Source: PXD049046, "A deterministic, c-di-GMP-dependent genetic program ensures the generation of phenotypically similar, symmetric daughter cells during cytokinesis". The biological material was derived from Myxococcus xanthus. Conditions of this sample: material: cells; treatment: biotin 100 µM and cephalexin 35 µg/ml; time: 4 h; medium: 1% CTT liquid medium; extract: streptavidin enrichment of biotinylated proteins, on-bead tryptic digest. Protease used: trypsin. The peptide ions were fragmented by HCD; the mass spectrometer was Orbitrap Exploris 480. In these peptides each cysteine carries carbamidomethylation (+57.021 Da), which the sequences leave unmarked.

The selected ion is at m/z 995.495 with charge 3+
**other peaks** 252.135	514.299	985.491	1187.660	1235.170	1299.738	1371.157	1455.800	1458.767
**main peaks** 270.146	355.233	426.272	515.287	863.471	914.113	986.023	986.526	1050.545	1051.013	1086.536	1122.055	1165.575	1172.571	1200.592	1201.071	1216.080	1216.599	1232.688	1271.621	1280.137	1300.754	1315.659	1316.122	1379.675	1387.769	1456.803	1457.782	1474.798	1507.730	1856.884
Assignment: LIQAQSTAAMLTTFNEVDMGEVM[Oxidation]ALRK
ID confidence: toss-up
Runners-up: LIQAQSTAAMLTTFNEVDM[Oxidation]GEVMALRK, long shot
The fragments leave the site open.
Precursor neutral mass: 2983.463 Da
Assignments for the first candidate: b3 at 355.23, b4 at 426.27, y17(2+) at 985.49, y9 at 1050.55, y18(2+) at 1051.01, y19(2+) at 1086.54, y20(2+) at 1122.06, y10 at 1165.58, y21(2+) at 1172.57, y22(2+) at 1216.08, y23-NH3(2+) at 1271.62, y23(2+) at 1280.14, y24(2+) at 1315.66, y25-NH3(2+) at 1371.16, y25(2+) at 1379.68, y13 at 1507.73, y16 at 1856.88